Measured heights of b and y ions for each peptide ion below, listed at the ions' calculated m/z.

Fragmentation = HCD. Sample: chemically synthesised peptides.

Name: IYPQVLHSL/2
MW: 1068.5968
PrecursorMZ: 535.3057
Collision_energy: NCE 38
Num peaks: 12
110.071 53 immonium H
132.102 12 y1
219.134 29 y2
277.155 14 b2
356.193 100 y3
397.232 40 y7++
469.277 29 y4
568.345 32 y5
601.334 2 b5
696.404 23 y6
793.457 50 y7
956.520 5 y8

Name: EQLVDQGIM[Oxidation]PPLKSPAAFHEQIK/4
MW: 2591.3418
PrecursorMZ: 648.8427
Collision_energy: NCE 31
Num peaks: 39
147.113 7 y1
258.108 40 b2
260.197 2 y2
327.682 3 y5++
371.193 16 b3
388.255 3 y3
401.216 3 y6++
436.735 2 y7++
470.261 2 b4
489.277 2 y13+++
517.298 7 y4
520.780 10 y9++
521.628 8 y14+++
564.296 5 y10++
570.640 9 y15+++
608.334 2 y16+++
627.341 9 y17+++
628.343 5 y11++
654.357 12 y5
670.028 4 y18+++
708.370 5 y19+++
733.412 12 y13++
741.393 2 y20+++
770.368 3 b7
781.938 100 y14++
801.425 7 y6
855.456 29 y15++
872.462 5 y7
911.998 6 y16++
940.509 34 y17++
943.500 4 y8
1004.538 6 y18++
1040.552 12 y9
1062.051 14 y19++
1111.586 1 y20++
1127.584 10 y10
1255.679 3 y11
1465.816 3 y13
1562.869 4 y14

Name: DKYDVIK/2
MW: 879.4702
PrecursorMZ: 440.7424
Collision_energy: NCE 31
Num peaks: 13
147.113 63 y1
244.129 16 b2
260.197 28 y2
261.613 1 b4++
359.265 20 y3
383.229 26 y6++
407.193 10 b3
474.292 22 y4
522.219 17 b4
621.288 25 b5
637.356 100 y5
734.372 6 b6
765.451 2 y6

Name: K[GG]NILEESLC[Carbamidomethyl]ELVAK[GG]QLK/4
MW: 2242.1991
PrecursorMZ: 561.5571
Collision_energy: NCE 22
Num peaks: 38
147.113 3 y1
235.640 1 b3++
292.182 13 b4++
315.700 2 y4++
351.219 6 y5++
356.703 10 b5++
357.188 14 b2
388.255 4 y3
400.753 6 y6++
421.224 8 b6++
439.252 2 y10+++
457.295 2 y7++
464.740 3 b7++
468.262 8 y11+++
470.272 69 b3
511.276 4 y12+++
521.816 2 y8++
554.291 6 y13+++
583.356 23 b4
591.985 11 y14+++
601.832 32 y9++
629.680 1 y15+++
630.393 5 y4
658.374 20 y10++
665.819 3 b10++
701.430 16 y5
701.890 46 y11++
712.399 21 b5
722.361 3 b11++
766.411 60 y12++
800.499 9 y6
830.932 100 y13++
841.441 7 b6
887.474 22 y14++
913.583 4 y7
928.473 3 b7
1042.625 4 y8
1202.656 3 y9

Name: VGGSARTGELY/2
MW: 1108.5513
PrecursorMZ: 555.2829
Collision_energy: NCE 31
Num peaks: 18
157.097 28 b2
182.081 74 y1
214.119 6 b3
295.165 24 y2
301.151 2 b4
372.188 1 b5
408.204 13 b9++
464.746 3 b10++
528.289 7 b6
629.337 2 b7
686.358 5 b8
738.378 6 y6
809.415 11 y7
815.401 100 b9
896.447 8 y8
928.485 42 b10
953.469 37 y9
1010.490 84 y10

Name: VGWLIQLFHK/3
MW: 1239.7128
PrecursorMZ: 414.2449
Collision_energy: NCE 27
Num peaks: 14
147.113 17 y1
157.097 29 b2
284.172 41 y2
343.176 29 b3
393.237 8 y6++
431.240 31 y3
449.779 34 y7++
456.261 23 b4
542.819 16 y8++
544.324 43 y4
571.329 56 y9++
672.383 64 y5
785.467 100 y6
898.551 71 y7

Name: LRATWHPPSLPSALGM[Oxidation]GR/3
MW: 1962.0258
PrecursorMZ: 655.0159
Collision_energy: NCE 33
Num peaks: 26
175.119 4 y1
232.140 2 y2
270.192 1 b2
383.211 20 b6++
402.705 9 y8++
431.738 5 b7++
436.197 3 y4
442.277 2 b4
523.780 14 b9++
549.281 3 y5
551.290 7 y11++
580.322 10 b10++
599.816 59 y12++
620.318 5 y6
628.357 11 b5
672.365 2 b12++
707.350 6 y7
707.883 3 b13++
764.425 1 b14++
765.415 100 b6
804.403 36 y8
917.487 3 y9
1004.519 5 y10
1101.572 12 y11
1159.637 3 b10
1198.625 3 y12

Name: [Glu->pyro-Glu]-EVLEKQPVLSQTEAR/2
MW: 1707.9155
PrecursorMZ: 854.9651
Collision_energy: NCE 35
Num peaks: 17
175.119 5 y1
246.156 11 y2
324.192 15 b3
375.199 2 y3
453.234 4 b4
476.246 3 y4
500.775 1 y9++
581.329 1 b5
604.305 3 y5
628.852 1 y11++
709.388 17 b6
804.421 11 y7
903.489 5 y8
1000.542 100 y9
1128.601 19 y10
1256.696 5 y11
1385.738 1 y12

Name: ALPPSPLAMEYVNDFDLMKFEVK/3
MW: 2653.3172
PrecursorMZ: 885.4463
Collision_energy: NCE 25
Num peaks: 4
246.181 1 y2
824.408 100 y13++
1187.079 5 y20++
1235.605 6 y21++

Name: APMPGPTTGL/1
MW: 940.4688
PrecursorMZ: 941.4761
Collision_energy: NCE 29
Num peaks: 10
169.097 1 b2
397.190 2 b4
488.271 10 y5
545.293 3 y6
642.346 100 y7
652.312 2 b7
753.360 3 b8
773.386 11 y8
810.381 2 b9
870.439 3 y9

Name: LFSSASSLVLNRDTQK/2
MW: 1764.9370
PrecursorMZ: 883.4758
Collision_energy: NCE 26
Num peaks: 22
147.113 13 y1
261.160 16 b2
275.171 6 y2
348.192 4 b3
376.219 23 y3
491.246 4 y4
506.261 6 b5
630.849 5 y11++
666.367 10 y12++
709.884 19 y13++
753.400 37 y14++
761.390 29 y6
810.423 4 b15++
826.934 14 y15++
874.474 100 y7
892.477 5 b9
973.543 36 y8
1086.627 20 y9
1173.659 17 y10
1260.691 31 y11
1390.733 13 b13
1505.792 4 y14

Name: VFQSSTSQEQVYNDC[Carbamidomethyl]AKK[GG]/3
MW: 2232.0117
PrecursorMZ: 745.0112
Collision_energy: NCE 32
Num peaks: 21
247.144 26 b2
261.156 27 y1
375.203 16 b3
389.251 36 y2
460.288 14 y3
462.235 6 b4
506.729 7 y7++
620.318 27 y4
735.345 37 y5
792.360 7 y12++
849.388 60 y6
865.405 5 b8
929.915 5 y15++
994.448 11 b9
1012.452 100 y7
1111.520 31 y8
1122.506 8 b10
1221.575 5 b11
1239.579 10 y9
1368.621 11 y10
1583.712 3 y12

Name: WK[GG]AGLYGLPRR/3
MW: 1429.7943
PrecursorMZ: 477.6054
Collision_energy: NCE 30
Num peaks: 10
175.119 4 y1
381.224 3 y6++
428.273 3 y3
429.224 2 b2
437.767 2 y7++
466.277 18 y8++
500.262 1 b3
501.796 100 y9++
598.378 1 y5
622.865 31 y10++

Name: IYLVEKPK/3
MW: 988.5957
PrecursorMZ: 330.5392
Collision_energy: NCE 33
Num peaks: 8
147.113 18 y1
244.166 100 y2
277.155 21 b2
372.261 24 y3
390.239 1 b3
501.303 23 y4
600.372 42 y5
713.456 12 y6